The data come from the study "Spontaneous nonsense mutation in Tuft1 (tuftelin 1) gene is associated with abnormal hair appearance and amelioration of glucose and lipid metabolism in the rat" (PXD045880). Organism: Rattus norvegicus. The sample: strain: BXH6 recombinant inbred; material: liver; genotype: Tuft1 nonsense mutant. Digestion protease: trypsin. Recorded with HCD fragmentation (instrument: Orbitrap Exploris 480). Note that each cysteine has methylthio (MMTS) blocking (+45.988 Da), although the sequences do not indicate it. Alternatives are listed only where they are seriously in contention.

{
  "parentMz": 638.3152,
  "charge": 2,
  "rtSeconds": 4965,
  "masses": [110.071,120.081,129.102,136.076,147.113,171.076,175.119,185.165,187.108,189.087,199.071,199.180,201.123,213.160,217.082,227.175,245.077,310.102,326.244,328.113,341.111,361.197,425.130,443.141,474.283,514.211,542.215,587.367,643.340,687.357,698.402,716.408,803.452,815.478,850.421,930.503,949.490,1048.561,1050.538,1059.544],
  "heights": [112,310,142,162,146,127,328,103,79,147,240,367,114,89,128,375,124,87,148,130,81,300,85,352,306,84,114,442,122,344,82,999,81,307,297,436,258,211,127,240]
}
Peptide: ESEDVELLWR
Confidence in the match: 0.99
Other possibilities: none found
Error: +1.2 ppm; Intensity explained: 61%; Cleavages seen: 8 of 9; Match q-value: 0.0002; Protein: Regulator of microtubule dynamics protein 1 (Rmdn1, Q4G069); Position in protein: 111-120; Protein's organism: Rattus norvegicus; Neutral mass: 1274.616 Da; Order taken from the database: E1-S2
Labelled peaks: 175.119 -> y1; 361.197 -> y2; 474.283 -> y3; 587.367 -> y4; 716.408 -> y5; 815.478 -> y6; 930.503 -> y7; 1059.544 -> y8; 217.082 -> b2; 698.402 -> y5-H2O; 199.071 -> b2-H2O; 328.113 -> b3-H2O; 443.141 -> b4-H2O; 189.087 -> a2; 199.180 -> int(LL-CO); 227.175 -> int(LL); 245.077 -> int(ED)